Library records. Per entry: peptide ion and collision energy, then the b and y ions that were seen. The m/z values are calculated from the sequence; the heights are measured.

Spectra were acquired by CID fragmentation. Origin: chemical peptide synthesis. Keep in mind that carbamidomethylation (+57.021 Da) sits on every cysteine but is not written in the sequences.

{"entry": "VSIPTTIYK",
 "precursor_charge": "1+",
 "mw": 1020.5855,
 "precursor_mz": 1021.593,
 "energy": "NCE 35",
 "peaks": [[310.176, 2, "y2"], [423.260, 4, "y3"], [524.308, 7, "y4"], [599.340, 4, "b6"], [625.356, 2, "y5"], [712.424, 3, "b7"], [722.408, 100, "y6"], [835.492, 10, "y7"], [875.487, 1, "b8"], [922.524, 3, "y8"]]}

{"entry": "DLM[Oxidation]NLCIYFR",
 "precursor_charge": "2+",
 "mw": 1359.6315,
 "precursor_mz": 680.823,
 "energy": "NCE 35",
 "peaks": [[322.187, 29, "y2"], [376.154, 10, "b3"], [436.228, 13, "y6^2"], [485.251, 81, "y3"], [490.197, 3, "b4"], [493.250, 6, "y7^2"], [566.768, 68, "y8^2"], [598.335, 45, "y4"], [603.281, 58, "b5"], [623.310, 55, "y9^2"], [758.365, 100, "y5"], [763.311, 16, "b6"], [871.449, 16, "y6"], [876.395, 42, "b7"], [985.492, 42, "y7"], [1039.459, 26, "b8"], [1132.528, 16, "y8"], [1186.527, 16, "b9"]]}

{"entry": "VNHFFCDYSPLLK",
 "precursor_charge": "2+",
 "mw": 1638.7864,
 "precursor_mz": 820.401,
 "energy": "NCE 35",
 "peaks": [[260.197, 2, "y2"], [351.178, 15, "b3"], [470.334, 20, "y4"], [498.246, 11, "b4"], [542.221, 1, "b8^2"], [557.366, 9, "y5"], [585.737, 2, "b9^2"], [634.264, 4, "b10^2"], [645.314, 12, "b5"], [690.806, 3, "b11^2"], [713.845, 100, "y11^2"], [720.429, 29, "y6"], [747.348, 3, "b12^2"], [770.866, 17, "y12^2"], [805.345, 6, "b6"], [835.456, 8, "y7"], [920.372, 17, "b7"], [995.487, 28, "y8"], [1083.435, 8, "b8"], [1142.555, 64, "y9"], [1170.467, 16, "b9"], [1289.623, 43, "y10"], [1380.604, 4, "b11"], [1426.682, 3, "y11"], [1493.688, 8, "b12"]]}

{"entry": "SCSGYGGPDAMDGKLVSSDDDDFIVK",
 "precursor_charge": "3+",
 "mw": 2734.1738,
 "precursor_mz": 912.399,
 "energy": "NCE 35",
 "peaks": [[311.184, 2, "y5^2"], [335.102, 2, "b3"], [359.265, 2, "y3"], [392.123, 2, "b4"], [506.334, 8, "y4"], [527.240, 9, "y9^2"], [555.187, 7, "b5"], [570.756, 12, "y10^2"], [612.208, 5, "b6"], [620.291, 4, "y11^2"], [621.361, 5, "y5"], [669.230, 8, "b7"], [676.833, 7, "y12^2"], [736.388, 14, "y6"], [740.880, 13, "y13^2"], [748.811, 9, "b15^2"], [766.282, 6, "b8"], [769.391, 21, "y14^2"], [798.345, 35, "b16^2"], [826.904, 8, "y15^2"], [841.861, 9, "b17^2"], [851.415, 11, "y7"], [881.309, 35, "b9"], [885.377, 23, "b18^2"], [892.425, 31, "y16^2"], [927.943, 3, "y17^2"], [942.891, 7, "b19^2"], [952.346, 6, "b10"], [966.441, 13, "y8"], [985.457, 10, "y18^2"], [1000.404, 5, "b20^2"], [1033.983, 31, "y19^2"], [1053.474, 18, "y9"], [1057.917, 3, "b21^2"], [1062.494, 50, "y20^2"], [1083.387, 12, "b11"], [1091.004, 100, "y21^2"], [1115.431, 10, "b22^2"], [1140.505, 83, "y10"], [1172.536, 33, "y22^2"], [1188.965, 8, "b23^2"], [1198.414, 13, "b12"], [1201.047, 19, "y23^2"], [1239.574, 17, "y11"], [1244.563, 76, "y24^2"], [1245.507, 92, "b24^2"], [1324.578, 1, "y25^2"], [1352.658, 6, "y12"], [1383.530, 2, "b14"], [1537.774, 4, "y14"], [1595.683, 3, "b16"], [1652.801, 1, "y15"]]}

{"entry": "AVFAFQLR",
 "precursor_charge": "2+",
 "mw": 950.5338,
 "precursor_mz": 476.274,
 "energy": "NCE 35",
 "peaks": [[171.113, 17, "b2"], [175.119, 4, "y1"], [288.203, 10, "y2"], [318.181, 16, "b3"], [389.218, 22, "b4"], [391.221, 100, "y6^2"], [416.262, 13, "y3"], [440.756, 3, "y7^2"], [536.287, 8, "b5"], [563.330, 44, "y4"], [634.367, 26, "y5"], [664.345, 6, "b6"], [777.429, 5, "b7"], [781.436, 79, "y6"]]}

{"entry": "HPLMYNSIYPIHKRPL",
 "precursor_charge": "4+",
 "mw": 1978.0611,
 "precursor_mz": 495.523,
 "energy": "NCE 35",
 "peaks": [[229.155, 3, "y2"], [235.119, 5, "b2"], [321.657, 4, "b5^2"], [325.708, 2, "y5^2"], [341.875, 3, "y8^3"], [348.203, 4, "b3"], [378.679, 10, "b6^2"], [379.569, 13, "y9^3"], [382.250, 3, "y6^2"], [385.256, 2, "y3"], [408.580, 11, "y10^3"], [422.195, 24, "b7^2"], [430.777, 14, "y7^2"], [446.594, 17, "y11^3"], [478.737, 20, "b8^2"], [479.243, 38, "b4"], [489.580, 7, "b12^3"], [512.309, 84, "y8^2"], [513.351, 100, "y4"], [532.278, 1, "b13^3"], [544.629, 2, "y13^3"], [568.851, 38, "y9^2"], [582.324, 2, "y14^3"], [584.312, 2, "b14^3"], [608.795, 60, "b10^2"], [612.367, 77, "y10^2"], [614.675, 5, "y15^3"], [616.663, 3, "b15^3"], [642.307, 19, "b5"], [650.410, 5, "y5"], [669.388, 43, "y11^2"], [733.866, 1, "b12^2"], [756.350, 11, "b6"], [763.494, 3, "y6"], [843.382, 6, "b7"], [860.547, 2, "y7"]]}

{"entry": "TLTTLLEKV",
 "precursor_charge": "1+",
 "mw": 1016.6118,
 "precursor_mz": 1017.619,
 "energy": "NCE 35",
 "peaks": [[316.187, 10, "b3"], [375.224, 10, "y3"], [417.234, 10, "b4"], [488.308, 61, "y4"], [530.318, 54, "b5"], [601.392, 34, "y5"], [643.403, 63, "b6"], [702.440, 44, "y6"], [772.445, 100, "b7"], [803.487, 54, "y7"], [900.540, 54, "b8"], [916.571, 5, "y8"]]}